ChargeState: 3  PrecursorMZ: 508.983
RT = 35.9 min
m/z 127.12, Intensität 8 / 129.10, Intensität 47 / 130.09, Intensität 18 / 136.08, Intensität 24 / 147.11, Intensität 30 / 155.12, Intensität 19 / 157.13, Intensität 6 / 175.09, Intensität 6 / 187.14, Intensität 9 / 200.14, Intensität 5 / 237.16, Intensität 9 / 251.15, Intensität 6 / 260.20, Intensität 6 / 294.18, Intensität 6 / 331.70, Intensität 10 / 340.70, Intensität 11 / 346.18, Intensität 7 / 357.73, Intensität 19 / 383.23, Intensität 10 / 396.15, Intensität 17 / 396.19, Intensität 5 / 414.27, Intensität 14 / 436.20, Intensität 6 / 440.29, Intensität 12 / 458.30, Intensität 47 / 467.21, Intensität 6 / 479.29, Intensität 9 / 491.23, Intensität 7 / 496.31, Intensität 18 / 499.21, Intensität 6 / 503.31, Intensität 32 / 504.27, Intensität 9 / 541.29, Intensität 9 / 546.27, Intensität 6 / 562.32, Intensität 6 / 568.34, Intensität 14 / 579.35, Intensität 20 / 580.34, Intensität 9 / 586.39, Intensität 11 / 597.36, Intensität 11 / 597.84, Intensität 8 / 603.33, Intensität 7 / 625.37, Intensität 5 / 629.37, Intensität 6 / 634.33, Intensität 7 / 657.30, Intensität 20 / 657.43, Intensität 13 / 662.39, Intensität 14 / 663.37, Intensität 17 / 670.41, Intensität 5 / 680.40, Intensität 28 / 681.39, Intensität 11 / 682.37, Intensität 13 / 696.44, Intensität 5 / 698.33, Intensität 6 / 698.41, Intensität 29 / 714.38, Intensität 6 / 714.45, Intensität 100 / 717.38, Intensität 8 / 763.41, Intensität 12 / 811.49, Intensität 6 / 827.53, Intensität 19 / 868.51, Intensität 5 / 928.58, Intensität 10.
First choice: [Delta:H(2)C(2)]-KIDITTIGAKPTIK (90%)
Modifications: an acetaldehyde adduct on the N-terminus | Monoisotopic mass: 1523.9287 Da | Matched intensity: 64% | Cleavages seen: 12 of 13 | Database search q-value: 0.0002 | Neutral mass: 1523.927 Da | Order taken from the database: P11-T12
Assigned peaks:
m/z 127.12, Intensität 8 = a1 / 129.10, Intensität 47 = y1-H2O / 130.09, Intensität 18 = y1-NH3 / 136.08, Intensität 24 = ? / 147.11, Intensität 30 = y1 / 155.12, Intensität 19 = b1 / 157.13, Intensität 6 = ? / 175.09, Intensität 6 = ? / 187.14, Intensität 9 = ? / 200.14, Intensität 5 = internal AK / 237.16, Intensität 9 = ? / 251.15, Intensität 6 = ? / 260.20, Intensität 6 = y2 / 294.18, Intensität 6 = ? / 331.70, Intensität 10 = ? / 340.70, Intensität 11 = b6-H2O^2 / 346.18, Intensität 7 = ? / 357.73, Intensität 19 = y7^2 / 383.23, Intensität 10 = b3 / 396.15, Intensität 17 = ? / 396.19, Intensität 5 = ? / 414.27, Intensität 14 = y8^2 / 436.20, Intensität 6 = ? / 440.29, Intensität 12 = y4-H2O / 458.30, Intensität 47 = y4 / 467.21, Intensität 6 = ? / 479.29, Intensität 9 = b4-NH3 / 491.23, Intensität 7 = ? / 496.31, Intensität 18 = b4 / 499.21, Intensität 6 = ? / 503.31, Intensität 32 = precursor-NH3^3 / 504.27, Intensität 9 = ? / 541.29, Intensität 9 = ? / 546.27, Intensität 6 = ? / 562.32, Intensität 6 = ? / 568.34, Intensität 14 = ? / 579.35, Intensität 20 = b5-H2O / 580.34, Intensität 9 = ? / 586.39, Intensität 11 = y5 / 597.36, Intensität 11 = b5 / 597.84, Intensität 8 = ? / 603.33, Intensität 7 = ? / 625.37, Intensität 5 = ? / 629.37, Intensität 6 = y12^2 / 634.33, Intensität 7 = ? / 657.30, Intensität 20 = ? / 657.43, Intensität 13 = y6 / 662.39, Intensität 14 = ? / 663.37, Intensität 17 = ? / 670.41, Intensität 5 = a6 / 680.40, Intensität 28 = b6-H2O / 681.39, Intensität 11 = ? / 682.37, Intensität 13 = ? / 696.44, Intensität 5 = y7-H2O / 698.33, Intensität 6 = ? / 698.41, Intensität 29 = b6 / 714.38, Intensität 6 = ? / 714.45, Intensität 100 = y7 / 717.38, Intensität 8 = ? / 763.41, Intensität 12 = ? / 811.49, Intensität 6 = b7 / 827.53, Intensität 19 = y8 / 868.51, Intensität 5 = b8 / 928.58, Intensität 10 = y9.

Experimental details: Organism of origin: Prevotella intermedia ATCC 25611 = DSM 20706. Conditions of this sample: strain: ATCC 25611. Proteolytic enzyme: trypsin. Acquired on Orbitrap Fusion Lumos.